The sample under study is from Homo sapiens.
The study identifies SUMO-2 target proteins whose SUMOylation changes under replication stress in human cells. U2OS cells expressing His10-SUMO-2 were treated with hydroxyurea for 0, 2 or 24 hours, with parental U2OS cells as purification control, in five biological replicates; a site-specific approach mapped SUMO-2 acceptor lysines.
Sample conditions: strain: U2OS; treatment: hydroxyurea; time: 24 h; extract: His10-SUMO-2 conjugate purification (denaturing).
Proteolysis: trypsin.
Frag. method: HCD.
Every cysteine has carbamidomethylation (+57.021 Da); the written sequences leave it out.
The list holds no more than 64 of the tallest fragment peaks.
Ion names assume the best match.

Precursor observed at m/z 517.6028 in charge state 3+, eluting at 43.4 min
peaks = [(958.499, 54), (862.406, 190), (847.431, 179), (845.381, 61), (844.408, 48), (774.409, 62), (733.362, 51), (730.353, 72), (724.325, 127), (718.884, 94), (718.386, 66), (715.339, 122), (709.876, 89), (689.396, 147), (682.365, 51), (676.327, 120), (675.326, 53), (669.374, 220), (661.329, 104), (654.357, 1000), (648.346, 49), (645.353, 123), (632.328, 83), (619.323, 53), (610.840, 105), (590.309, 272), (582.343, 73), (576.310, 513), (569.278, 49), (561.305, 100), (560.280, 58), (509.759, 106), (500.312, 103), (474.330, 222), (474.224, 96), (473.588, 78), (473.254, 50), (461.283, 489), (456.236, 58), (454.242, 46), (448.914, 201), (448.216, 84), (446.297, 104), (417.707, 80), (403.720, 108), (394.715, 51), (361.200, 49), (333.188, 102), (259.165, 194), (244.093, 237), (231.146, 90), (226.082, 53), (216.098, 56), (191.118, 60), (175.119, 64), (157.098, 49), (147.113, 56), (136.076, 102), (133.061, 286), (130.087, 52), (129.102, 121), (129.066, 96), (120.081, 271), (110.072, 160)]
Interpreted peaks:
120.081  Imm-F
129.102  y1-H2O
130.087  y1-NH3
147.113  y1
216.098  a2
226.082  b2-H2O
231.146  y4^2
244.093  b2
461.283  y4
561.305  y9^2
576.310  y5
610.840  y10^2
645.353  y11-H2O^2
654.357  y11^2
689.396  y6
709.876  y12-NH3^2
715.339  b6
718.386  y12^2
718.884  y12^2 iso1
845.381  b7-NH3
862.406  b7
Peptide candidates:
1) N[Deamidated]QSVREFLDGTRK | 70%
2) NQ[Deamidated]SVREFLDGTRK | 30%
These differ only in where the modification sits.
Protein match: Protein PML (PML, P29590); Protein positions: 171-183; Neutral mass: 1549.787 Da